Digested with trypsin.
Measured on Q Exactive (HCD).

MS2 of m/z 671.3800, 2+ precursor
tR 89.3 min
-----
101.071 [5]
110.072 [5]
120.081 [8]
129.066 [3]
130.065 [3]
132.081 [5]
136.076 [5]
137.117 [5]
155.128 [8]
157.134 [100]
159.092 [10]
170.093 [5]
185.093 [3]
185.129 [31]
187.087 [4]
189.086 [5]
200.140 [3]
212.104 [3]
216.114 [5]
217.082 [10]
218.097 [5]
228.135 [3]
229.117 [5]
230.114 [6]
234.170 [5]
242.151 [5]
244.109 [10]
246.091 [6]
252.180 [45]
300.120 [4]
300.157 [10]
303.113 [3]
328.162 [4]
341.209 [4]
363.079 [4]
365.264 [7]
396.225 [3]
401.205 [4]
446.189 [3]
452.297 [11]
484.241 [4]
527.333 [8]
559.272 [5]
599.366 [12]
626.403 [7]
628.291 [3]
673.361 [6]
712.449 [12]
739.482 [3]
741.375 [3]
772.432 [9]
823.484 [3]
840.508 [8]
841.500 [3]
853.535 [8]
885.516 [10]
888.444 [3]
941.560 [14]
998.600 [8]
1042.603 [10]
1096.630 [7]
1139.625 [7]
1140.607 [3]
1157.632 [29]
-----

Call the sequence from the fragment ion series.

The precursor appears at m/z 671.3800 with charge 2+; its neutral mass is 1340.745 Da.

y ladder (C-terminus first), start = water + proton (19.018):
y1 155.128: +136.110 = K(+8.01)
y2 252.180: +97.052 = P
y3 365.264: +113.084 = L/I
y4 452.297: +87.033 = S
y5 599.366: +147.069 = F
y6 712.449: +113.083 = L/I
y7 840.508: +128.059 = Q
y8 941.560: +101.052 = T
y9 1042.603: +101.043 = T
y10 1157.632: +115.029 = D
Intact peptide (MH+) less the final y ion: 184.12 = perhaps A + L/I (order unknown)

b ions in order from the N-terminus, measured from a proton (1.007):
b2 185.129: +184.122 = perhaps A + L/I (order unknown)
b3 300.157: +115.028 = D
b4 401.205: +101.048 = T

So far the sequence reads [184.122 Da]DTTQLFSLPK(+8.01), with masses in place of the unread parts. Mass does not tell L from I, so L stands for either.

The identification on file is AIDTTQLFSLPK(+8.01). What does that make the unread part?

184.122 = AI (calculated 184.121)
Total: 1340.743 Da calculated, 1340.745 Da from the precursor.

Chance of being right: 0.99
Fragment annotation:
- 101.071: imm. Q
- 120.081: imm. F
- 137.117: y1-H2O
- 155.128: y1
- 157.134: a2
- 185.129: b2
- 189.086: internal DT-CO
- 212.104: internal TQ-H2O
- 217.082: internal DT
- 229.117: internal ID
- 230.114: internal TQ
- 234.170: y2-H2O
- 242.151: internal QL
- 252.180: y2
- 300.157: b3
- 365.264: y3
- 401.205: b4
- 446.189: internal DTTQ
- 452.297: y4
- 484.241: b5-H2O
- 599.366: y5
- 712.449: y6
- 823.484: y7-NH3
- 840.508: y7
- 941.560: y8
- 1042.603: y9
- 1139.625: y10-H2O
- 1140.607: y10-NH3
- 1157.632: y10